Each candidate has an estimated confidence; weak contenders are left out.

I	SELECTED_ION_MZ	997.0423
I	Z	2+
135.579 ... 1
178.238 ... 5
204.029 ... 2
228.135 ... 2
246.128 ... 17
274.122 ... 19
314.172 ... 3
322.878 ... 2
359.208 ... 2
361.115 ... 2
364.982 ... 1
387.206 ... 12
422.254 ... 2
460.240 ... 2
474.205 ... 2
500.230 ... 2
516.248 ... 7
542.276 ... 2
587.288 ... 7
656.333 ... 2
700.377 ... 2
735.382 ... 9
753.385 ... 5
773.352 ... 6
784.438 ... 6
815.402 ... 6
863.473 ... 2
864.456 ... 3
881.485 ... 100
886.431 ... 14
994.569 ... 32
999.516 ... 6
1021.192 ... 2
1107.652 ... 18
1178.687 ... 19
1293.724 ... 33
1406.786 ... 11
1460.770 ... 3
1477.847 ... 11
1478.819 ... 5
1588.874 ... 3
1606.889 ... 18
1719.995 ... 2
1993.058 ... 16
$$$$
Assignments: 246.128 [a2] | 274.122 [b2] | 314.172 [IEA internal] | 359.208 [a3] | 387.206 [b3] | 422.254 [PPAR internal] | 460.240 [y4] | 516.248 [b4] | 587.288 [b5] | 700.377 [b6] | 784.438 [y7] | 815.402 [b7] | 863.473 [y8-H2O] | 864.456 [y8-NH3] | 881.485 [y8] | 886.431 [b8] | 994.569 [y9] | 999.516 [b9] | 1107.652 [y10] | 1178.687 [y11] | 1293.724 [y12] | 1406.786 [y13] | 1477.847 [y14] | 1588.874 [y15-H2O] | 1606.889 [y15] | 1719.995 [y16]
Putative peptide: C(+57.02)LIEALDAILPPARPTDK
Reliability: 99%
Chemical formula: C88H149N23O27S | Precursor mass error: -0.7 ppm | Intensity explained: 84% | Precursor neutral mass: 1992.070 Da | Residues the ladder does not order: C1-L2, P12-R14, P15-K18

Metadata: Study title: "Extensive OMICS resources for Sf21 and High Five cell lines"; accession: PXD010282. Species listed for the study: Spodoptera frugiperda and Trichoplusia ni. Conditions of this sample: strain: High Five; material: cells; extract: tryptic peptides, high pH reversed-phase prefractionated; method: MaxQuant Andromeda peak list, HCD FTMS. The proteins had been digested by trypsin. Where isotope peaks gave a fragment's charge, it was converted to its singly charged m/z.